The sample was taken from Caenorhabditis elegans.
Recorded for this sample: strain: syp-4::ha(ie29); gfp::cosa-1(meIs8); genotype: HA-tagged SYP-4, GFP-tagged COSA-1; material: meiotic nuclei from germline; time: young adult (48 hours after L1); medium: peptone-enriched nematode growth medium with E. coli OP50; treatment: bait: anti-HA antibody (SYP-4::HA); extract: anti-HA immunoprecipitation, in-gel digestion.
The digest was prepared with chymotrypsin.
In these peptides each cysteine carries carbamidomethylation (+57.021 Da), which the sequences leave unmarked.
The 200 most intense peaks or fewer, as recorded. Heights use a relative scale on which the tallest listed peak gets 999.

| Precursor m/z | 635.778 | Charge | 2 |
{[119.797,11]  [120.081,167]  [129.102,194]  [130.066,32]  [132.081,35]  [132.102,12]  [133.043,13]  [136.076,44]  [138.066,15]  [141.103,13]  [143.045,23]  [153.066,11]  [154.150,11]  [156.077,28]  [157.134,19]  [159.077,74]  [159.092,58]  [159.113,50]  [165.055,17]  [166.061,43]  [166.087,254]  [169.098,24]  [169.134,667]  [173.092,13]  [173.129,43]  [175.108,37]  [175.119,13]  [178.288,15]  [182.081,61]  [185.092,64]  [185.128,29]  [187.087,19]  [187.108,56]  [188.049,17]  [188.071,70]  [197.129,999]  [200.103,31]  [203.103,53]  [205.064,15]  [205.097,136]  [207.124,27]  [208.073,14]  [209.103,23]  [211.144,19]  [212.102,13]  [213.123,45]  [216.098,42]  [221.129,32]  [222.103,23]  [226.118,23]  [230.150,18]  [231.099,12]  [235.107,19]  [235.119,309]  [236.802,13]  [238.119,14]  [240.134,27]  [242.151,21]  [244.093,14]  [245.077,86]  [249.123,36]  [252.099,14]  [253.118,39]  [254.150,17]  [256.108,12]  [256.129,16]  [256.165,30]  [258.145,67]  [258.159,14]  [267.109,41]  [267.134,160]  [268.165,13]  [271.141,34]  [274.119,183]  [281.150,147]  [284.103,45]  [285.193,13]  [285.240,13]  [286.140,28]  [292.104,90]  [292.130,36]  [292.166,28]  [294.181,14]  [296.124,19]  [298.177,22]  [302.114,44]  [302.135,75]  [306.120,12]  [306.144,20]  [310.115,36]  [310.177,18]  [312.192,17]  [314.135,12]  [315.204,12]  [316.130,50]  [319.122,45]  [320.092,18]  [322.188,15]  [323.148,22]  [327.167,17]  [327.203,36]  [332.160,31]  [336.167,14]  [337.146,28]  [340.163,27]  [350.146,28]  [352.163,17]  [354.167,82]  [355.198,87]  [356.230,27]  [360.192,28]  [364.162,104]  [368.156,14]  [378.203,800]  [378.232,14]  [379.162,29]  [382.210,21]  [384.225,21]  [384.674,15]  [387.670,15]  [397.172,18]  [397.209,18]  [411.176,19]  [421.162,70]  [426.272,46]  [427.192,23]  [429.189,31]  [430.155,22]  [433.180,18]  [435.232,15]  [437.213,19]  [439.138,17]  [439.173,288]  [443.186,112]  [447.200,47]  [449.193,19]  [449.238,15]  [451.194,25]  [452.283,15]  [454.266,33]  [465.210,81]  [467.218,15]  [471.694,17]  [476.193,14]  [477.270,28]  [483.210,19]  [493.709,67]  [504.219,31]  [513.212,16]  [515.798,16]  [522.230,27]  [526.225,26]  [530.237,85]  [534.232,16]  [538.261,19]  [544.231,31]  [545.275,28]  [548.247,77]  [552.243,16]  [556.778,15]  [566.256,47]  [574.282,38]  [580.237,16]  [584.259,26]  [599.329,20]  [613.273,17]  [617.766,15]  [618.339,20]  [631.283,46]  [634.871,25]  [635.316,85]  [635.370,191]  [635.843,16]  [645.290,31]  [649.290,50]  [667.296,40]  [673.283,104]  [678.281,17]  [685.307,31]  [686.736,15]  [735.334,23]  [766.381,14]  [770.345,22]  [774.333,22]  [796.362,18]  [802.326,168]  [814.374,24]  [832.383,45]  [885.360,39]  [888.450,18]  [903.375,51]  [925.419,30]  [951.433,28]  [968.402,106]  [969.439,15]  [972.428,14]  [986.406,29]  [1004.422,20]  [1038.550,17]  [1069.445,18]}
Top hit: DWHPHETTTF [near certain, 99%]
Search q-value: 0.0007; Source protein: Glutamate-rich WD repeat-containing protein 1 (grwd-1, Q9N393); Precursor neutral mass: 1269.541 Da
Ions assigned: {"166.09": "y1 +F", "267.13": "y2 +T", "735.33": "y6", "832.38": "y7 +P", "969.44": "y8 +H", "302.11": "b2 +DW", "439.17": "b3 +H", "673.28": "b5 +PH", "337.15": "b5²⁺", "802.33": "b6 +E", "903.38": "b7 +T", "1004.42": "b8 +T", "249.12": "y2-H2O", "814.37": "y7-H2O", "951.43": "y8-H2O", "284.10": "b2-H2O", "421.16": "b3-H2O", "885.36": "b7-H2O", "443.19": "b7-H2O²⁺", "986.41": "b8-H2O", "493.71": "b8-H2O²⁺", "544.23": "b9-H2O²⁺", "274.12": "a2", "411.18": "a3", "645.29": "a5", "774.33": "a6", "350.15": "int HET-H2O", "364.16": "int PHE", "368.16": "int HET", "465.21": "int PHET", "566.26": "int PHETT", "120.08": "imm(F)", "159.09": "imm(W)"}